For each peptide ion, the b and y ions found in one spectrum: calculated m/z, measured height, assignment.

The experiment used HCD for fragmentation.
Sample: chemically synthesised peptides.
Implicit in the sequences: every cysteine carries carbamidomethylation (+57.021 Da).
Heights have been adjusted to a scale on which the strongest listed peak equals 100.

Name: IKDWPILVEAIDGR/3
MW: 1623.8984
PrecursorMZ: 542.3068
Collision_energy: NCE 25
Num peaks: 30
175.119 3 y1
230.629 6 y4++
232.140 26 y2
242.186 2 b2
266.148 3 y5++
320.676 8 b5++
330.669 1 y6++
347.167 33 y3
377.218 11 b6++
380.203 14 y7++
433.760 24 b7++
436.745 4 y8++
460.251 43 y4
483.295 16 b8++
531.289 79 y5
541.814 55 y10++
543.293 10 b4
547.816 12 b9++
583.334 5 b10++
640.345 11 b5
660.331 100 y6
692.367 7 y12++
753.429 38 b6
756.414 4 y13++
759.400 46 y7
866.513 50 b7
872.484 27 y8
965.582 14 b8
1094.625 6 b9
1165.662 3 b10

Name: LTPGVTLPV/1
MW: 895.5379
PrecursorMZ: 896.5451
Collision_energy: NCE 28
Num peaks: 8
215.139 27 y2
328.223 9 y3
369.213 4 b4
429.271 9 y4
468.282 68 b5
569.329 20 b6
682.413 100 y7
779.466 1 b8

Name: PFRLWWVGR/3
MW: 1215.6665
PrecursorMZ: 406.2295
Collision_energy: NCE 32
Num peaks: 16
175.119 26 y1
201.118 3 b3++
232.140 22 y2
245.128 3 b2
331.209 40 y3
350.700 4 b5++
401.230 11 b3
443.740 1 b6++
486.780 14 y7++
514.314 7 b4
517.288 27 y4
560.314 100 y8++
700.393 12 b5
703.367 8 y5
816.452 11 y6
886.472 3 b6

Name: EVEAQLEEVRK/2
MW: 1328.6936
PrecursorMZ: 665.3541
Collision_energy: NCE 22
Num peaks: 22
147.113 11 y1
229.118 34 b2
303.214 26 y2
358.161 31 b3
402.282 25 y3
429.198 14 b4
451.259 4 y7++
486.777 29 y8++
531.325 29 y4
551.299 100 y9++
557.257 19 b5
592.301 15 b10++
600.833 28 y10++
660.367 50 y5
670.341 18 b6
773.452 51 y6
799.383 8 b7
901.510 33 y7
972.547 30 y8
1027.494 6 b9
1101.590 30 y9
1183.595 8 b10

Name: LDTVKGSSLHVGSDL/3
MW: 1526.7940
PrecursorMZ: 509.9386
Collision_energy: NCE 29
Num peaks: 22
132.102 38 y1
229.118 17 b2
247.129 3 y2
330.166 7 b3
429.234 2 b4
490.251 3 y5
519.783 26 b10++
550.291 8 y11++
557.329 1 b5
569.317 9 b11++
597.828 4 b12++
599.825 2 y12++
614.351 2 b6
641.344 7 b13++
650.349 14 y13++
698.857 100 b14++
707.862 20 y14++
788.415 2 b8
901.499 6 b9
971.479 5 y10
1038.558 3 b10
1099.574 3 y11

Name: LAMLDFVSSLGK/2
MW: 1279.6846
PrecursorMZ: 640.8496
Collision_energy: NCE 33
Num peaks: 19
147.113 7 y1
185.128 68 b2
204.134 16 y2
316.169 40 b3
317.218 11 y3
369.213 2 y7++
404.250 15 y4
429.253 4 b4
483.269 1 y9++
491.282 37 y5
544.280 4 b5
548.789 5 y10++
590.351 28 y6
691.348 2 b6
737.419 38 y7
852.446 100 y8
965.530 65 y9
1096.571 45 y10
1167.608 19 y11

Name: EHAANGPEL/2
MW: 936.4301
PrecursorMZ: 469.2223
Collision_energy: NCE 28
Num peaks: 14
132.102 53 y1
261.145 2 y2
267.109 14 b2
290.627 4 b6++
338.146 12 b3
339.154 7 b7++
358.197 14 y3
403.675 3 b8++
409.183 11 b4
415.219 5 y4
523.226 17 b5
580.247 100 b6
677.300 5 b7
806.343 59 b8

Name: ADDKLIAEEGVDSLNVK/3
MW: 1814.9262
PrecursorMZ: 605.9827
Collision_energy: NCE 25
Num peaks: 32
147.113 8 y1
187.071 8 b2
246.181 5 y2
302.098 2 b3
360.224 7 y3
364.203 2 b7++
387.721 4 y7++
416.232 2 y8++
428.724 5 b8++
430.193 3 b4
473.308 8 y4
480.753 3 y9++
521.756 9 b10++
543.277 8 b5
545.275 2 y10++
560.340 23 y5
571.290 2 b11++
580.793 1 y11++
628.804 1 b12++
656.361 26 b6
672.320 2 b13++
675.367 100 y6
727.398 21 b7
774.436 16 y7
815.438 5 y15++
831.457 42 y8
856.441 25 b8
872.952 2 y16++
960.500 13 y9
985.484 6 b9
1042.505 29 b10
1089.542 2 y10

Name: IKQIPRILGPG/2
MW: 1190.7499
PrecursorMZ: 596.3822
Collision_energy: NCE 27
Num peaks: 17
173.092 36 y2
230.114 10 y3
242.186 30 b2
343.198 1 y4
370.245 22 b3
475.793 2 y9++
481.829 3 b8++
483.329 15 b4
539.840 37 y10++
612.383 2 y6
709.436 80 y7
822.520 37 y8
849.567 4 b7
950.578 100 y9
962.651 14 b8
1019.672 11 b9
1078.673 2 y10

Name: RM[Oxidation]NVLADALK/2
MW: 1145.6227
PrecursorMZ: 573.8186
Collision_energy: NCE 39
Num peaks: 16
147.113 100 y1
260.197 35 y2
304.144 6 b2
315.673 8 b5++
331.234 23 y3
351.192 4 b6++
418.187 8 b3
446.261 6 y4
517.255 33 b4
630.339 23 b5
701.376 8 b6
816.403 88 b7
843.493 2 y8
887.440 35 b8
990.529 4 y9
1000.524 6 b9

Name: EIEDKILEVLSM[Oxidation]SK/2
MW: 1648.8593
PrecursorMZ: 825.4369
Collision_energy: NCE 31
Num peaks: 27
147.113 9 y1
234.145 25 y2
243.134 25 b2
372.177 9 b3
381.180 17 y3
468.212 52 y4
487.203 14 b4
535.292 1 b9++
581.296 41 y5
582.339 16 y10++
615.298 20 b5
639.852 13 y11++
680.365 33 y6
704.374 22 y12++
728.383 50 b6
760.916 10 y13++
809.407 49 y7
841.467 19 b7
922.491 100 y8
970.509 10 b8
1035.575 56 y9
1069.578 13 b9
1163.670 14 y10
1182.662 7 b10
1269.694 3 b11
1278.697 14 y11
1407.740 12 y12

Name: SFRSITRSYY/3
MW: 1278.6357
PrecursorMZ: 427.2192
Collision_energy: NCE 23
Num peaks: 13
182.081 22 y1
235.108 1 b2
239.624 1 b4++
296.166 2 b5++
424.741 4 b7++
468.257 10 b8++
478.241 4 b4
523.275 17 y8++
549.788 100 b9++
588.278 5 y4
591.325 3 b5
596.809 15 y9++
689.325 25 y5

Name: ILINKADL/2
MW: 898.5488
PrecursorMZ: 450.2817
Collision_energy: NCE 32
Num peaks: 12
132.102 13 y1
227.175 63 b2
247.129 5 y2
337.198 1 y6++
340.259 1 b3
393.740 2 y7++
446.261 57 y4
560.304 71 y5
653.434 2 b6
673.388 100 y6
768.461 7 b7
786.472 36 y7

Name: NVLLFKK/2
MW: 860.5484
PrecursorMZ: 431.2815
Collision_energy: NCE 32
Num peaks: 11
147.113 22 y1
214.119 45 b2
275.208 34 y2
324.726 4 y5++
327.203 20 b3
422.276 33 y3
440.287 1 b4
535.360 49 y4
587.355 5 b5
648.444 100 y5
747.513 8 y6